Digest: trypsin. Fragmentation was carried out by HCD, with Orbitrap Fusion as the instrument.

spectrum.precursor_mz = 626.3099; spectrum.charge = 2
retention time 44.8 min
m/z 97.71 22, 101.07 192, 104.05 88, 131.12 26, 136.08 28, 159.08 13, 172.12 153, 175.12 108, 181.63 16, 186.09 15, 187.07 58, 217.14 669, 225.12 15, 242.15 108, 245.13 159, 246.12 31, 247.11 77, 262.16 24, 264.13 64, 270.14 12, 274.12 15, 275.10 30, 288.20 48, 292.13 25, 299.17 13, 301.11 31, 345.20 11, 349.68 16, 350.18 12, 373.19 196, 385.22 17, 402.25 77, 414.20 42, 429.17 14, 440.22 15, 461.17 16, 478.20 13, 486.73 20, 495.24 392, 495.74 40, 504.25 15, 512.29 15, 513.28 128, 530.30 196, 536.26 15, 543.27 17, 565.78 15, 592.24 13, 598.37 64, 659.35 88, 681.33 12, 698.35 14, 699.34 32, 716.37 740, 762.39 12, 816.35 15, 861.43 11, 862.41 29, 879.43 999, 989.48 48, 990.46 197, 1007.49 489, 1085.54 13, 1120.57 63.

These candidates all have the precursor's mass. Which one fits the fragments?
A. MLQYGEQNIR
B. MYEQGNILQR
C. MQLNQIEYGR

Answer: A
Matched b and y ion counts: 14 for A, 2 for B and 5 for C.

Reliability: 0.99
Annotated peaks:
101.07  imm Q
104.05  imm M
136.08  imm Y
159.08  int(GE-CO)
175.12  y_1+
187.07  int(GE)
217.14  a_2+
242.15  int(LQ)
245.13  b_2+
264.13  int(QY-CO)
288.20  y_2+
292.13  int(QY)
345.20  a_3+
349.68  y_6-H2O++
350.18  y_6-NH3++
373.19  b_3+
385.22  y_3-NH3+
402.25  y_3+
429.17  int(GEQN)
440.22  y_7++
495.24  y_8-H2O++
495.74  y_8-NH3++
504.25  y_8++
512.29  y_4-H2O+
513.28  y_4-NH3+
530.30  y_4+
536.26  b_4+
659.35  y_5+
698.35  y_6-H2O+
699.34  y_6-NH3+
716.37  y_6+
862.41  y_7-NH3+
879.43  y_7+
989.48  y_8-H2O+
990.46  y_8-NH3+
1007.49  y_8+
1120.57  y_9+